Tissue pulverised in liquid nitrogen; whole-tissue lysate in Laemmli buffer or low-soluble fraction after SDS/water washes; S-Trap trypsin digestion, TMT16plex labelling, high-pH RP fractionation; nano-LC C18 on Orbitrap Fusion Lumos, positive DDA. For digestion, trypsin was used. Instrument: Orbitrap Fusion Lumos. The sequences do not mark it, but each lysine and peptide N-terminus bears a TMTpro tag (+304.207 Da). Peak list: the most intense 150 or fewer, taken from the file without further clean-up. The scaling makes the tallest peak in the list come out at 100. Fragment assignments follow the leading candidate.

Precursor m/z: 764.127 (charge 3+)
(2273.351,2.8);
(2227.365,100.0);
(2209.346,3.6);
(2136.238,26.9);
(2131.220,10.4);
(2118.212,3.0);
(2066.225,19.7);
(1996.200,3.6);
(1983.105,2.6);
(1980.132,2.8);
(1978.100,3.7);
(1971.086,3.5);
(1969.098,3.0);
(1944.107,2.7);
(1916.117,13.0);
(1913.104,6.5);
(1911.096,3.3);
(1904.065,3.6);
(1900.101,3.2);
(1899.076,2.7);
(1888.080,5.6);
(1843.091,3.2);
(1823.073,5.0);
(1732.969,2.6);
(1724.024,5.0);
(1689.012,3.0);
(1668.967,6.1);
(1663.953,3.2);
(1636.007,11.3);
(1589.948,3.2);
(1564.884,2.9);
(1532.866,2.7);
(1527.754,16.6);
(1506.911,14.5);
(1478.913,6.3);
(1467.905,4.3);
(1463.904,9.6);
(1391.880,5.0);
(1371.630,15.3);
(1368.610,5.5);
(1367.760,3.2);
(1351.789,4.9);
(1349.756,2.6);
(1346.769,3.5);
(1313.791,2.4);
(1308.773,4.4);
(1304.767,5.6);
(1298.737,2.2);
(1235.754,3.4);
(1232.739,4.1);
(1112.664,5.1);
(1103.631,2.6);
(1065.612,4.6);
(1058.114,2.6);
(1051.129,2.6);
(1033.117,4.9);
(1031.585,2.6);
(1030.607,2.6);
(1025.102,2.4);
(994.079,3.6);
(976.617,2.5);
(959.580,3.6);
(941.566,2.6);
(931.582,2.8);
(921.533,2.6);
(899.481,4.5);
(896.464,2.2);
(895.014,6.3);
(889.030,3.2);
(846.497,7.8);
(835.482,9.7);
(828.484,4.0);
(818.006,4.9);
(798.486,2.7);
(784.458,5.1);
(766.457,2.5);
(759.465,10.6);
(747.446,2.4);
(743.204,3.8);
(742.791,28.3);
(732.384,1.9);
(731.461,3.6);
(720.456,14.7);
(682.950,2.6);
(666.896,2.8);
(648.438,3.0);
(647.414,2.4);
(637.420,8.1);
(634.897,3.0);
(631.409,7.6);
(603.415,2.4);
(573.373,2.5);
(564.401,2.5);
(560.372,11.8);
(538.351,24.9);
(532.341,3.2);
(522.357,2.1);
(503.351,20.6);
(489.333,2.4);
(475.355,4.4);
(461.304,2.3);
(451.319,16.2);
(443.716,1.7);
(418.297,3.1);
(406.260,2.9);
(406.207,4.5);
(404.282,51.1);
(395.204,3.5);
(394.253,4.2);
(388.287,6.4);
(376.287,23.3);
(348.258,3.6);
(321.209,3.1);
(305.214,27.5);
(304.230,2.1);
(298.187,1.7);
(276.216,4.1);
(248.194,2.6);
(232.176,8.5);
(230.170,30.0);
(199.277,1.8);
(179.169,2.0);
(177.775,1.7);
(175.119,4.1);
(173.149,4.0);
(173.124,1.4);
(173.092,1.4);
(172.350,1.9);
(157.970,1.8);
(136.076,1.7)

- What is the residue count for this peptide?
  13 residues long.

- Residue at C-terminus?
  Lysine, i.e. K.

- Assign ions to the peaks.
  [(451.319, "y1 +K"), (538.351, "y2 +S"), (637.420, "y3 +V"), (784.458, "y4 +M[Oxidation]"), (899.481, "y5 +D"), (766.457, "y8++ +SLK"), (404.282, "b1 +V"), (503.351, "b2 +V"), (560.372, "b3 +G"), (631.409, "b4 +A"), (759.465, "b5 +Q"), (846.497, "b6 +S"), (959.580, "b7 +L"), (1391.880, "b8 +K"), (1506.911, "b9 +D"), (720.456, "y4-CH4SO"), (835.482, "y5-CH4SO"), (1467.905, "y8-CH4SO"), (1724.024, "y11-CH4SO"), (828.484, "b6-H2O"), (941.566, "b7-H2O"), (1589.948, "b10-CH4SO"), (1689.012, "b11-CH4SO"), (376.287, "a1"), (475.355, "a2"), (603.415, "a4"), (931.582, "a7"), (1478.913, "a9"), (742.791, "parent-CH4SO+++"), (305.214, "cleaved tag")]

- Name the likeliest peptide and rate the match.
  VVGAQSLKDM[Oxidation]VSK, 99%

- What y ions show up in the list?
  y1, y2, y3, y4, y5 and y8.

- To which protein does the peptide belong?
  6-phosphogluconate dehydrogenase, decarboxylating (Pgd, Q9DCD0), residues 52 to 64.

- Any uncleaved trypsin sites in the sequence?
  Missed after K8; count 1.

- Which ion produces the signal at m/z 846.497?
  m/z 846.497 = b6; the first 6 residues (VVGAQS), charge 1+.